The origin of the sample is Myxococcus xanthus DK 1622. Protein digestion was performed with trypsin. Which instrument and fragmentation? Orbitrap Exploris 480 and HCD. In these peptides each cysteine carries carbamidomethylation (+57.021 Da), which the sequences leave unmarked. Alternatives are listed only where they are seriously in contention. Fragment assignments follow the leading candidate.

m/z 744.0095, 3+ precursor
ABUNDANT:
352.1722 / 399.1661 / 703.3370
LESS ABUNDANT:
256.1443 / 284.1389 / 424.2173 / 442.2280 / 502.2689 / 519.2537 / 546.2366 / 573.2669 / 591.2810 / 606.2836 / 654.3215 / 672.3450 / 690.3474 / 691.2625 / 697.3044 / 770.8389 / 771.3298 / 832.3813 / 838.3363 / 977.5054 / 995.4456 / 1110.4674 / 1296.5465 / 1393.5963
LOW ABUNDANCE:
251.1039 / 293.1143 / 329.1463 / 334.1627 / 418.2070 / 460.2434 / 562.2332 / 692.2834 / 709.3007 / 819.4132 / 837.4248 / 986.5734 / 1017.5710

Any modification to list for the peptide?
Nope.

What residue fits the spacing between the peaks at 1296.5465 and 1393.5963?
Here the gap is 97.0498, a match for proline (P) with its residue mass of 97.0528.

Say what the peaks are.
| m/z | ion |
|---|---|
| 418.2070 | y4 |
| 519.2537 | y5 |
| 606.2836 | y6 |
| 703.3370 | y7 |
| 352.1722 | y7++ |
| 832.3813 | y8 |
| 995.4456 | y9 |
| 1110.4674 | y10 |
| 1296.5465 | y11 |
| 1393.5963 | y12 |
| 697.3044 | y12++ |
| 770.8389 | y13++ |
| 460.2434 | b5 |
| 591.2810 | b6 |
| 690.3474 | b7 |
| 837.4248 | b8 |
| 329.1463 | b4-H2O |
| 442.2280 | b5-H2O |
| 573.2669 | b6-H2O |
| 672.3450 | b7-H2O |
| 819.4132 | b8-H2O |
| 256.1443 | int PW-CO |
| 284.1389 | int PW |
| 293.1143 | int YE |
| 399.1661 | int PWD |
| 546.2366 | int FPWD |
| 562.2332 | int PWDY |

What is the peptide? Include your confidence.
STASLMVFPWDYEPSTGDAR
Est. probability: 99%

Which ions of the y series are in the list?
y4, y5, y6, y7, y8, y9, y10, y11, y12 and y13.